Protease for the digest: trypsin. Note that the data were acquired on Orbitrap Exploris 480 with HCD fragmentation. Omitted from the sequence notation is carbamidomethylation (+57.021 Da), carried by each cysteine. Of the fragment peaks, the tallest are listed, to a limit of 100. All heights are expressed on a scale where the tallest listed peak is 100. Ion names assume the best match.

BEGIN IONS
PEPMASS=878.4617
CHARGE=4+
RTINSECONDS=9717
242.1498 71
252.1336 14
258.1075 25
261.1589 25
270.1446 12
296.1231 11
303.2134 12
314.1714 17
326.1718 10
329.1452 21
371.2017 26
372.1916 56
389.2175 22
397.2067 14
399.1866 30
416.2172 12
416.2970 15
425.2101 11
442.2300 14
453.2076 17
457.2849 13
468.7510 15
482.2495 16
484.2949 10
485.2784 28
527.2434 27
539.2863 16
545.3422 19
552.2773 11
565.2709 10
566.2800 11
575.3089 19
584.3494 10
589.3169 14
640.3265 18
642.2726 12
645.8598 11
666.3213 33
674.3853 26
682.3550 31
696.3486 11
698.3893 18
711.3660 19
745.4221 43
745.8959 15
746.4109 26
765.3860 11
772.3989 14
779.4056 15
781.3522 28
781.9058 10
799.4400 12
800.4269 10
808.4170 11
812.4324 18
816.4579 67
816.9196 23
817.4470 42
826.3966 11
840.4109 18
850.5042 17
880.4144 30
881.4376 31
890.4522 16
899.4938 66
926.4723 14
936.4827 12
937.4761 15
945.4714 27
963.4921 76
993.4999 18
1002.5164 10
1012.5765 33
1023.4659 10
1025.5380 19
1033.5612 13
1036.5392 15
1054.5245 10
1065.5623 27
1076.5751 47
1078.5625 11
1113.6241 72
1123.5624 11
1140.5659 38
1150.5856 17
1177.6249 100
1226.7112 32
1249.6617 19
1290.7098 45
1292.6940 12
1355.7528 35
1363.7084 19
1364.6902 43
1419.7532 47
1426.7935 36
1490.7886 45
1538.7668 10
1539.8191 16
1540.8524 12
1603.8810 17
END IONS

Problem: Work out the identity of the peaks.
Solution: 303.2134 (y2 +KR); 416.2970 (y3 +L); 545.3422 (y4 +E); 674.3853 (y5 +E); 745.4221 (y6 +A); 816.4579 (y7 +A); 963.4921 (y8 +M(ox)); 482.2495 (y8^2+); 1076.5751 (y9 +I); 1177.6249 (y10 +T); 589.3169 (y10^2+); 1290.7098 (y11 +I); 645.8598 (y11^2+); 1419.7532 (y12 +E); 1490.7886 (y13 +A); 745.8959 (y13^2+); 1603.8810 (y14 +L); 1065.5623 (y19^2+); 242.1498 (b2 +QI); 389.2175 (b3 +F); 817.4470 (b7); 890.4522 (b16^2+); 899.4938 (y8-64); 945.4714 (y8-18); 1012.5765 (y9-64); 1113.6241 (y10-64); 1226.7112 (y11-64); 1355.7528 (y12-64); 1426.7935 (y13-64); 1033.5612 (y19-64^2+); 372.1916 (b3-17); 484.2949 (b4-18); 485.2784 (b4-17); 584.3494 (b5-17); 698.3893 (b6-18); 799.4400 (b7-18); 800.4269 (b7-17); 936.4827 (b8-18); 937.4761 (b8-17); 468.7510 (b8-18^2+); 1036.5392 (b9-17); 1150.5856 (b10-17); 575.3089 (b10-18^2+); 1249.6617 (b11-17); 1363.7084 (b12-18); 1364.6902 (b12-17); 682.3550 (b12-18^2+); 781.9058 (b14-17^2+); 816.9196 (b15-18^2+); 881.4376 (b16-18^2+); 1002.5164 (b18-17^2+); 252.1336 (internal PTA-18); 258.1075 (internal EQ); 261.1589 (internal IF); 270.1446 (internal PTA); 314.1714 (internal LAE); 329.1452 (internal NVD); 399.1866 (internal PTAE); 442.2300 (internal AEQL); 453.2076 (internal VDTH); 527.2434 (internal PTAEQ); 640.3265 (internal PTAEQL)

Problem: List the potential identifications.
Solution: QIFLVDTHVNVDPTAEQLAEITIM(ox)AAEELKR
Match probability: 99%
Alternative assignments: none in contention

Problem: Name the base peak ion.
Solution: m/z 1177.6249 corresponds to y10, i.e. the last 10 residues (TIMAAEELKR), charge 1+.

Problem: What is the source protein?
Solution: Fused malic enzyme oxidoreductase phosphotransacetylase (maeB1, Q1LIV8), residues 695 to 725.